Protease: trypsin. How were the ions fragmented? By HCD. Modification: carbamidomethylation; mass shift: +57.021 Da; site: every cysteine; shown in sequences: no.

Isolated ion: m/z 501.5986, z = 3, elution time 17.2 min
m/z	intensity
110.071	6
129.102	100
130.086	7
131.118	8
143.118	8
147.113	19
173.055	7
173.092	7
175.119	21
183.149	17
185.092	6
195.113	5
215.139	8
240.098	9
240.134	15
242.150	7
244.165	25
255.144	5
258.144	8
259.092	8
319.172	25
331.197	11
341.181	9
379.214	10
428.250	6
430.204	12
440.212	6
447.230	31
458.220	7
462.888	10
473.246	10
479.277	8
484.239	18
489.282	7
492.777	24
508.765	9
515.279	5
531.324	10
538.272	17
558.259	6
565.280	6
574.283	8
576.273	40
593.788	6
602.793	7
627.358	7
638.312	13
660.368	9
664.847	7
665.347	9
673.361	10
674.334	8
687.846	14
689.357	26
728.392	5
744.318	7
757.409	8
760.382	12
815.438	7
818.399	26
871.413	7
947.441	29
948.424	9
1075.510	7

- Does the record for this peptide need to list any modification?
  None.

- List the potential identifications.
  KVAEKEELEQGSR
Confidence: high

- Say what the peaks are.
  - 175.119: y1
- 319.172: y3
- 428.250: b4
- 430.204: y4-NH3
- 447.230: y4
- 458.220: int AEKE
- 538.272: y9^2
- 558.259: y5-H2O
- 576.273: y5
- 593.788: y10-H2O^2
- 602.793: y10^2
- 638.312: y11^2
- 687.846: y12^2
- 689.357: y6
- 818.399: y7
- 947.441: y8

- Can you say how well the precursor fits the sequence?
  Calculation gives m/z 501.5985, hence an error of +0.2 ppm.

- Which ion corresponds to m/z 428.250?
  m/z: 428.250 | Ion: b4 | Description: the first 4 residues (KVAE), charge 1+